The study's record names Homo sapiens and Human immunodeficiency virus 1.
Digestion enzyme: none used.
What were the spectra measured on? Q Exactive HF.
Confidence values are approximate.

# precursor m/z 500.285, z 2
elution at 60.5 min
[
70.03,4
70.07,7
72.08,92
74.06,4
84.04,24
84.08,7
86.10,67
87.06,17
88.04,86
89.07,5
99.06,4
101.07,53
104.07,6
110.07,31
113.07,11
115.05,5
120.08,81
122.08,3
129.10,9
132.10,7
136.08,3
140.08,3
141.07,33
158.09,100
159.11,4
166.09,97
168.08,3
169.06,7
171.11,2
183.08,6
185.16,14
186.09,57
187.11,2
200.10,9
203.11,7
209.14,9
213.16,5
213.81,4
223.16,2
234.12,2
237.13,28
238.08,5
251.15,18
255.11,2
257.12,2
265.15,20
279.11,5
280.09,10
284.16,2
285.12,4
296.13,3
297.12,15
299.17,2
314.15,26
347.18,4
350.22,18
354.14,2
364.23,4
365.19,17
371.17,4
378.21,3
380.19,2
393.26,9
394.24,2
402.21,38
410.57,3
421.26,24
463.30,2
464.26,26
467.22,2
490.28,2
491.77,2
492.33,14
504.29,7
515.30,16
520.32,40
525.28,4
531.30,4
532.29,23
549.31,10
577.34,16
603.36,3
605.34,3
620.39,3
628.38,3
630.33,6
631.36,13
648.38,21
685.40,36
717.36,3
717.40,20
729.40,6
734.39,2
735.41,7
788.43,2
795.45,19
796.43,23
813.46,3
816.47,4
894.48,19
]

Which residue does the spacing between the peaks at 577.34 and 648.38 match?
Measured gap 71.04 versus residue mass 71.04: a match to alanine (A).

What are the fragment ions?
[(166.09, "y1"), (72.08, "Imm-V"), (120.08, "Imm-F"), (86.10, "Imm-L/I"), (110.07, "Imm-H"), (464.26, "b4"), (421.26, "int. HVIA"), (648.38, "b6"), (717.40, "b7-H2O"), (265.15, "y2"), (350.22, "int. IHV"), (365.19, "b3"), (87.06, "a1"), (577.34, "b5"), (631.36, "b6-NH3"), (735.41, "b7"), (347.18, "b3-H2O"), (816.47, "b8-H2O"), (620.39, "a6"), (491.77, "p-NH3(2+)"), (463.30, "int. IHVI")]

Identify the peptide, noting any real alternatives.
{"NIHVIASVF": 0.99}
Another precursor seems to contribute: NAQGLLHVF (2+, m/z 499.78): b2 186.09, b3 314.15, b4 371.17, y3 402.21, y4 515.30, y5 628.38, y6 685.40, b7 734.39, y7 813.46